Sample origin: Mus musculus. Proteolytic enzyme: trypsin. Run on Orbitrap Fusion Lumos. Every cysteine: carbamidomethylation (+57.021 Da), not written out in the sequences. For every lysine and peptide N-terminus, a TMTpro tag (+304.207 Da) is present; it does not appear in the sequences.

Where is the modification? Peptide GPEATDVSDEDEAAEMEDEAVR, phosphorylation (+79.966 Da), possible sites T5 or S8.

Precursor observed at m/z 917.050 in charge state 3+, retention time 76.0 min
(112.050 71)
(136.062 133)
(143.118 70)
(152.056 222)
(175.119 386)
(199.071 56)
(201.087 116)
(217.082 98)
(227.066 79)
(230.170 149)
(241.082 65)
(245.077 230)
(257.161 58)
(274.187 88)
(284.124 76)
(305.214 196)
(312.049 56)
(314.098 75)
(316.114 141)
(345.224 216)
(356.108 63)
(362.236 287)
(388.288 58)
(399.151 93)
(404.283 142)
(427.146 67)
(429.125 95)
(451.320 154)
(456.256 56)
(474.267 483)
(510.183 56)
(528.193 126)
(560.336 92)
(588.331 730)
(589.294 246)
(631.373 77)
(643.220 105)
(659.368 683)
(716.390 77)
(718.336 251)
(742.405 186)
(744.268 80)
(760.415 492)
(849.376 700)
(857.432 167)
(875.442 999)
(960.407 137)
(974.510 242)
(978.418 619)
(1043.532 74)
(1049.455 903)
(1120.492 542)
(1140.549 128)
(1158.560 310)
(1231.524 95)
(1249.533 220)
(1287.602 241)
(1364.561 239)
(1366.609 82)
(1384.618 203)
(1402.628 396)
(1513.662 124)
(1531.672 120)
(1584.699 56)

S8, not T5, is consistent with b5 at 760.415, b6 at 875.442 and b7 at 974.510. The site is S8, that is, GPEATDVS(ph)DEDEAAEMEDEAVR.

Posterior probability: 0.99
Fragment annotation:
ion	m/z
y1	175.119
internal TD-H2O	199.071
internal EA	201.087
internal TD	217.082
internal DE-H2O	227.066
internal DE	245.077
y2-NH3	257.161
y2	274.187
cleaved tag	305.214
internal DEA	316.114
y3	345.224
b1	362.236
y4-H2O	456.256
y4	474.267
a3	560.336
b3	588.331
y5	589.294
a4	631.373
b4	659.368
y6	718.336
b5-H2O	742.405
b5	760.415
y7	849.376
b6-H2O	857.432
b6	875.442
y8-H2O	960.407
b7	974.510
y8	978.418
b8-H3PO4	1043.532
y9	1049.455
y10	1120.492
b9-H3PO4	1158.560
y11-H2O	1231.524
y11	1249.533
b10-H3PO4	1287.602
y12	1364.561
b11-H3PO4	1402.628
b12-H3PO4	1531.672